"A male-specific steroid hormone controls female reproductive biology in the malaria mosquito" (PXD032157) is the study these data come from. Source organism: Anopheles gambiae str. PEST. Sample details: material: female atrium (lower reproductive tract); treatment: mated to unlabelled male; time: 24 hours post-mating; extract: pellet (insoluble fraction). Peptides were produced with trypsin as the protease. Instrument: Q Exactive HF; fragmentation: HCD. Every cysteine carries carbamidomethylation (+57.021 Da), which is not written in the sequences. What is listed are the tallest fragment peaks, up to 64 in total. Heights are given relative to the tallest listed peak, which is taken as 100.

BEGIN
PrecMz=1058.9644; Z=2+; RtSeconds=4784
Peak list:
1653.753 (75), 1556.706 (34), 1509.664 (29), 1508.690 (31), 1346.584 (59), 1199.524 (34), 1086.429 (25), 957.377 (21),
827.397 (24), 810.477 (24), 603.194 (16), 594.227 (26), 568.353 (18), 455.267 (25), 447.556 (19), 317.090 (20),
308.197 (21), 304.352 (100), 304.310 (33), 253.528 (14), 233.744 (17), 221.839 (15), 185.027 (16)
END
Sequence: SSCEPPIFLEISYCGDDK - 0.90
PTMs: only the fixed ones; Formula: C91H137N21O33S2; Precursor mass error: +0.6 ppm; Intensity explained: 49%; Bond coverage: 7 of 17; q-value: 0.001; Precursor neutral mass: 2115.914 Da
Marked peaks: 594.227 -> y5, 957.377 -> y8, 1086.429 -> y9, 1199.524 -> y10, 1346.584 -> y11, 1556.706 -> y13, 1653.753 -> y14, 827.397 -> y14 2+, 317.090 -> b3-H2O, 308.197 -> int PPI